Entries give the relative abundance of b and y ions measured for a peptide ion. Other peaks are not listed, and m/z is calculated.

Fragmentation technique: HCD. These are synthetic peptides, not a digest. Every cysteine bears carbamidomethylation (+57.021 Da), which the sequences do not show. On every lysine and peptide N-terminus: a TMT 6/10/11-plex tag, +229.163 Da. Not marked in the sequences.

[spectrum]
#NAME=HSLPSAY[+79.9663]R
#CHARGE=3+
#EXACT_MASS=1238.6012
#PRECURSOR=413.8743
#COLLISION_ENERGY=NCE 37
#m/z  intensidad  asignación
175.119  25  y1
184.118  23  b1 2+
227.634  17  b2 2+
337.139  21  y5 2+
367.229  68  b1
418.149  6  y2
454.261  90  b2
489.186  22  y3
567.345  12  b3
576.218  100  y4
673.271  66  y5

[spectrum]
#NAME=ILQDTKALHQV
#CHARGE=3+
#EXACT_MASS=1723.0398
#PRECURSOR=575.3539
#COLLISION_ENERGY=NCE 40
#m/z  intensidad  asignación
118.086  2  y1
246.145  6  y2
343.254  18  b1
383.204  10  y3
456.338  14  b2
579.368  50  b6 2+
584.397  7  b3
614.887  100  b7 2+
671.429  63  b8 2+
699.424  19  b4
739.958  5  b9 2+
800.472  2  b5
1157.729  2  b6

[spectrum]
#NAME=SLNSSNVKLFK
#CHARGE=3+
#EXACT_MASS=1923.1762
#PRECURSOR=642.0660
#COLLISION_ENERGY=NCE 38
#m/z  intensidad  asignación
317.202  62  b1
376.276  100  y1
430.286  25  b2
497.347  25  y4 2+
523.344  75  y2
544.329  38  b3
546.881  25  y5 2+
603.902  25  y6 2+
631.361  25  b4
644.885  100  b8 2+
647.418  12  y7 2+
690.934  25  y8 2+
701.427  38  b9 2+
718.393  12  b5
747.956  38  y9 2+
774.961  38  b10 2+
804.498  38  y10 2+
832.436  50  b6
931.505  25  b7
993.686  25  y4

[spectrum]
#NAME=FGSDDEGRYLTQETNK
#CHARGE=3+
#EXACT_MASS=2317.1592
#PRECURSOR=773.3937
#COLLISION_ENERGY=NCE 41
#m/z  intensidad  asignación
376.276  69  y1
377.239  33  b1
434.260  17  b2
490.319  36  y2
521.292  13  b3
547.259  15  b8 2+
591.366  50  y3
636.319  60  b4
691.385  3  y9 2+
719.896  17  y10 2+
720.409  38  y4
751.346  100  b5
784.418  28  y11 2+
799.886  6  b12 2+
841.931  14  y12 2+
848.468  23  y5
864.407  6  b13 2+
880.389  31  b6
937.410  20  b7
949.515  28  y6
971.471  8  y15 2+
971.953  6  b15 2+
1062.599  10  y7
1225.663  9  y8